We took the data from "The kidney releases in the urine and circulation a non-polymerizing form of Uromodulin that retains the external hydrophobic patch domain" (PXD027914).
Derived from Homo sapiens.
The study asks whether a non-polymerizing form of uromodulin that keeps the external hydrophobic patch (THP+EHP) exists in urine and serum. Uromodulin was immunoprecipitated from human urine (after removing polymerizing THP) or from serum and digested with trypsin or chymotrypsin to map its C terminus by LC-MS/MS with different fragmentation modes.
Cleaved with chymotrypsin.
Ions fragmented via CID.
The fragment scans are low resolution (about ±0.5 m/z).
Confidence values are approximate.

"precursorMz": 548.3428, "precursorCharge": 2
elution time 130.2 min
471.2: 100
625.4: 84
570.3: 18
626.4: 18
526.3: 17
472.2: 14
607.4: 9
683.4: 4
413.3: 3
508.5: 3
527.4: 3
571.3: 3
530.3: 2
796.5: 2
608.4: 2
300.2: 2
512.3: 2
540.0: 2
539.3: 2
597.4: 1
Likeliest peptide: SLVILVPQNL (highly likely, 90%)
PTMs: none | Mass error: +1.0 ppm | Taxon: Homo sapiens | Neutral mass: 1094.671 Da | Order not shown by the fragments: S1-V3, P7-L10
What each peak is:
300.2 b3
413.3 b4
471.2 y4
472.2 y4 13C
508.5 b5-18
526.3 b5
527.4 b5 13C
570.3 y5
571.3 y5 13C
607.4 b6-18
625.4 b6
626.4 b6 13C
683.4 y6
796.5 y7